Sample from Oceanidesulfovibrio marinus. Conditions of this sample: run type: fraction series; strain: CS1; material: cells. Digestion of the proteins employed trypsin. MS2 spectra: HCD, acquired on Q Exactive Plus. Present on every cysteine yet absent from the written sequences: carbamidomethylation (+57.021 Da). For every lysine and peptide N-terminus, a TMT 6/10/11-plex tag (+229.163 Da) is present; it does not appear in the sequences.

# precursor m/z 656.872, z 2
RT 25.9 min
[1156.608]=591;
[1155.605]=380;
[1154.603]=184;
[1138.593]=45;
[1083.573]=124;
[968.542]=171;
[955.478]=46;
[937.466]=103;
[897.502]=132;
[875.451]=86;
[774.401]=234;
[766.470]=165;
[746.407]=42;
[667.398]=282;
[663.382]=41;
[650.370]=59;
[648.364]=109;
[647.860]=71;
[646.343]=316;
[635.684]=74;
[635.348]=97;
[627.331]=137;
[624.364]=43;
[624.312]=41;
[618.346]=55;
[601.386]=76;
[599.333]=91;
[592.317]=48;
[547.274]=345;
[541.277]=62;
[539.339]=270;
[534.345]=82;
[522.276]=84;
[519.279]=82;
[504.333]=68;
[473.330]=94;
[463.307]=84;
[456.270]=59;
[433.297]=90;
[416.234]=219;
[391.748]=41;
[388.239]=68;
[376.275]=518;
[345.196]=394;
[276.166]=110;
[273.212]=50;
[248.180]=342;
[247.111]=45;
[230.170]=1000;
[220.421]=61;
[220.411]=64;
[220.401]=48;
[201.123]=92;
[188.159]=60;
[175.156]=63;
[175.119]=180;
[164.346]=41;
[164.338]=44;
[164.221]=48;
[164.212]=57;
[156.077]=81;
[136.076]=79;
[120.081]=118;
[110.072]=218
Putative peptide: DAMVQYK
Certainty: confident
Molecular formula: C53[13C]8H99N11[15N]2O16S
Monoisotopic mass: 1311.7263 Da
Backbone bonds with an ion: 6 of 6
From protein: Fe-S-containing hydro-lyase (DQK91_21625, A0A6P1ZAK1)
Location: 112-118
Peaks accounted for: y1 376.28, y2 539.34, y3 667.40, y4 766.47, y5 897.50, y6 968.54, b1 345.20, b2 416.23, b3 547.27, b4 646.34, b5 774.40, b6 937.47, y3-NH3 650.37, a2 388.24, a3 519.28, a4 618.35, a5 746.41, prec-H2O++ 647.86, Y immonium 136.08, whole tag 230.17, prec-H2O++ M+1 648.36